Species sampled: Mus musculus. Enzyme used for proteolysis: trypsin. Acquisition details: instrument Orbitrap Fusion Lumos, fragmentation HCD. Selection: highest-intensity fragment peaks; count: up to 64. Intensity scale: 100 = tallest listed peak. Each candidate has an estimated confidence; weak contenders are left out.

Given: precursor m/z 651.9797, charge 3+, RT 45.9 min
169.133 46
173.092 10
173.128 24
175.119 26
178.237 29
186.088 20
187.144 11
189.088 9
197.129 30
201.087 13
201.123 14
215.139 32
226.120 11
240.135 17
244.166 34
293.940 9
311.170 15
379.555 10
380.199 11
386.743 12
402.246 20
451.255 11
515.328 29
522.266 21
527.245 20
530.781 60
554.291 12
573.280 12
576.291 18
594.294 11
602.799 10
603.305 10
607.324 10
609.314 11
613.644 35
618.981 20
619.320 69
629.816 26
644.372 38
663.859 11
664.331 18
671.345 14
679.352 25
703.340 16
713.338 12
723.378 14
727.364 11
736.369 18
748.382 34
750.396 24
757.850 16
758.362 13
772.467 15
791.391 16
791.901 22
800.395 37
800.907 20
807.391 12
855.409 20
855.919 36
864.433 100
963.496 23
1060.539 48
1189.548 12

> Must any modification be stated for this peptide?
Yes, the following: phosphorylation on T6.

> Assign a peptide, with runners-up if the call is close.
#1 KQEELT(ph)DEEKEIINR - 0.99

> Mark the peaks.
y1 at 175.12; y3 at 402.25; y4 at 515.33; y5 at 644.37; y6 at 772.47; y6^2 at 386.74; y7^2 at 451.26; y11-H3PO4^2 at 671.35; y13-H3PO4^2 at 800.40; y14-H3PO4^2 at 864.43; b2-NH3 at 240.14; precursor-H3PO4^3 at 619.32

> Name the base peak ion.
The annotation at m/z 864.433 is y14-H3PO4^2, which stands for the last 14 residues (QEELTDEEKEIINR), charge 2+ after loss of phosphoric acid.

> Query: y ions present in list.
y1, y3, y4, y5, y6 and y7.

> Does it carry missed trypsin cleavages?
The sequence shows 2: after K1 and K10.

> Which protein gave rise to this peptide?
Rabphilin-3A (Rph3a, P47708), residues 42 to 56.